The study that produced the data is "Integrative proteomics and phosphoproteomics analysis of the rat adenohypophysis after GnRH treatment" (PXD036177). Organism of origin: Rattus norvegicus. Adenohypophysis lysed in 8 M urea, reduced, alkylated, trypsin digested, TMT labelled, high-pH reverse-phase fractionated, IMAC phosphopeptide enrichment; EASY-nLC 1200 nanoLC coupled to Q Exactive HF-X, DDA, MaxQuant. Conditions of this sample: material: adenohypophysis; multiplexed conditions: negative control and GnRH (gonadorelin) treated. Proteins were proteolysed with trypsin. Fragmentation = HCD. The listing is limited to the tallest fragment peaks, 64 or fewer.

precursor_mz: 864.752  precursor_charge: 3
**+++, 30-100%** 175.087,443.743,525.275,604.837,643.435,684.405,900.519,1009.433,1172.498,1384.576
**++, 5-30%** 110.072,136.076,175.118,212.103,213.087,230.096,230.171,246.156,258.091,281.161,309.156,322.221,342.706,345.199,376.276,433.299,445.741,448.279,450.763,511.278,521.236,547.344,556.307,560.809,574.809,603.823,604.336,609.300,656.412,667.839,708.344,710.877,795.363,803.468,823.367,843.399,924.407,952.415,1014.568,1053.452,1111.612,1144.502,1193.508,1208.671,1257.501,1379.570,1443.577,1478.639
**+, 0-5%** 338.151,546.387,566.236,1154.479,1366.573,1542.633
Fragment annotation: 604.837 (y9 2+), 643.435 (y4), 900.519 (y6), 1384.576 (b10), 1172.498 (b8), 1009.433 (b7), 309.156 (int(PPN)), 136.076 (Imm-Y), 823.367 (b5), 258.091 (int(PC[Carbamidomethyl])), 1144.502 (a8), 433.299 (y2), 213.087 (int(PD)), 450.763 (y6 2+), 230.171 (tag ion), 952.415 (b6), 1111.612 (y8), 376.276 (y1), 1208.671 (y9), 230.096 (int(PC[Carbamidomethyl]-CO)), 803.468 (y5), 708.344 (b4), 1014.568 (y7), 556.307 (y8 2+), 710.877 (y11 2+), 212.103 (int(PN)), 521.236 (int(PDPPN)), 322.221 (y4 2+), 345.199 (b1), 546.387 (y3), 1366.573 (b10-H2O), 1154.479 (b8-H2O)
Top candidate: [TMT6plex]-DFSEDQ[Deamidated]GYPDPPNPC[Carbamidomethyl]PLGK[TMT6plex] (99%)
PTMs: a TMT 6/10/11-plex tag on the N-terminus, deamidation on Q6, carbamidomethylation on C15 and a TMT 6/10/11-plex tag on K19 | Formula: C109[13C]8H172N24[15N]2O38S | Calculated mass: 2591.2256 Da | Backbone bonds with an ion: 15 of 18 | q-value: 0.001 | Protein's organism: Rattus norvegicus | Order not fixed by the main ion series: F2-E4, P9-D10